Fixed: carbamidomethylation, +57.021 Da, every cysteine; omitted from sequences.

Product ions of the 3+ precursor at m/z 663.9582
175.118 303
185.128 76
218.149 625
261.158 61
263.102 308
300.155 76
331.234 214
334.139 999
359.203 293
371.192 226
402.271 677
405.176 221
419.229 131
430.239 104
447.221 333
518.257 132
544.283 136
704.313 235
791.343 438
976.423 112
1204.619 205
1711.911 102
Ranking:
#1 GVLHMM[+15.9949]NNTGQSCNAPSR: 45%
#2 GVLHM[+15.9949]MNNTGQSCNAPSR: 40%
Source protein: Aldehyde dehydrogenase family protein (SPO3382, Q5LN30)
Protein positions: 270-287
Organism: Ruegeria pomeroyi
Measured neutral mass: 1988.853 Da
Peak labels, taking the likeliest candidate: 175.118 = y1 | 359.203 = y3 | 430.239 = y4 | 544.283 = y5 | 704.313 = y6 | 791.343 = y7 | 976.423 = y9

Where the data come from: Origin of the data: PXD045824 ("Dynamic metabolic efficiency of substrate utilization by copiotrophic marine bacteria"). The study's record names Alteromonas macleodii and Ruegeria pomeroyi DSS-3. Conditions of this sample: strain: DSS-3; material: cells; medium: acetate. The proteins had been digested by trypsin. Measurements were performed with Orbitrap Fusion as the instrument.